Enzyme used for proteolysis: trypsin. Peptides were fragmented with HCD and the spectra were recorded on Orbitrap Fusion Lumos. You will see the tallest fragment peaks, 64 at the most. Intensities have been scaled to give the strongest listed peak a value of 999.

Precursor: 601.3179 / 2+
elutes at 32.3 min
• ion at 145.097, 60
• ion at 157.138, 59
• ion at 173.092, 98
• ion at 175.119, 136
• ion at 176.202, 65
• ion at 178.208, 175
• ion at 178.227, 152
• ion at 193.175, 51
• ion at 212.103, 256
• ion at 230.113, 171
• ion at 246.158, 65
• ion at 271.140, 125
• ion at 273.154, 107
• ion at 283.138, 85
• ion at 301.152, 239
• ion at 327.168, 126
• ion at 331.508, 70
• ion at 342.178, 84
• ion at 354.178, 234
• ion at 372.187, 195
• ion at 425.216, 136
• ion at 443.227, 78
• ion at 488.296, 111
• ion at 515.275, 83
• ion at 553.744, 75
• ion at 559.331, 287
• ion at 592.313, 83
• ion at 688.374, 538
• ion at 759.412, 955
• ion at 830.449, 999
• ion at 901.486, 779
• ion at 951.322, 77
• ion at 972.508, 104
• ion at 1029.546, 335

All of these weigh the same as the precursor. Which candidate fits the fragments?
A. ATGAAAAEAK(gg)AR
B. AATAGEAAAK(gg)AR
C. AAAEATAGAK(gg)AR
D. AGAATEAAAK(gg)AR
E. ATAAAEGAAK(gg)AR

The answer is A. Count of matched b and y ions: 15 for A, 6 for B, 4 for C, 7 for D and 7 for E.

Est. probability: 0.99
What each peak is:
175.12 y1
246.16 y2
488.30 y3
559.33 y4
688.37 y5
759.41 y6
830.45 y7
901.49 y8
1029.55 y10
515.28 y10++
173.09 b2
230.11 b3
301.15 b4
372.19 b5
443.23 b6
212.10 b3-H2O
283.14 b4-H2O
354.18 b5-H2O
425.22 b6-H2O
145.10 a2
273.15 a4
592.31 precursor-H2O++
271.14 int GAAA